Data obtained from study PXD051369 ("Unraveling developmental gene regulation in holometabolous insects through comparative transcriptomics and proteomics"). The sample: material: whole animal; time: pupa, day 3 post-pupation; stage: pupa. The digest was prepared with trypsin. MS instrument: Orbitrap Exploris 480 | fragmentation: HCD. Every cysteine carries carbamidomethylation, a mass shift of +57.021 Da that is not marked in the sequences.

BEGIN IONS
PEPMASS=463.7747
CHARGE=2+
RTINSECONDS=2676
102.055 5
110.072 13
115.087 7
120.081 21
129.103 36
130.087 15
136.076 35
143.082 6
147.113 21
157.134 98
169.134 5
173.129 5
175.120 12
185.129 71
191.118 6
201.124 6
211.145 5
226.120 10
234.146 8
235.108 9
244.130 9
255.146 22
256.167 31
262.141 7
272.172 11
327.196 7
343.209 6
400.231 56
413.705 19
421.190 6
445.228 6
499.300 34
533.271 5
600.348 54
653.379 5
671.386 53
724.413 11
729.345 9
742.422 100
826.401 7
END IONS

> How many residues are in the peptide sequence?
Peptide length = 10 residues.

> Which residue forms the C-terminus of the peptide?
Arginine, R.

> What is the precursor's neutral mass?
Evaluating 2 × (m/z − 1.00728) gives 925.535 Da.

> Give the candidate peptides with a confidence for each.
ALAATVGAPR 0.99

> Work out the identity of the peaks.
115.087 [int(AA-CO)] | 143.082 [int(AA)] | 157.134 [a2] | 173.129 [int(TV-CO)] | 175.120 [y1] | 185.129 [b2] | 201.124 [int(TV)] | 226.120 [int(GAP)] | 244.130 [int(AAT)] | 255.146 [y2-NH3] | 256.167 [b3] | 272.172 [y2] | 343.209 [y3] | 400.231 [y4] | 499.300 [y5] | 600.348 [y6] | 653.379 [y7-H2O] | 671.386 [y7] | 724.413 [y8-H2O] | 742.422 [y8]

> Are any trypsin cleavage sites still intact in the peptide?
There are none.

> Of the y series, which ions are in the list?
y1, y2, y3, y4, y5, y6, y7 and y8.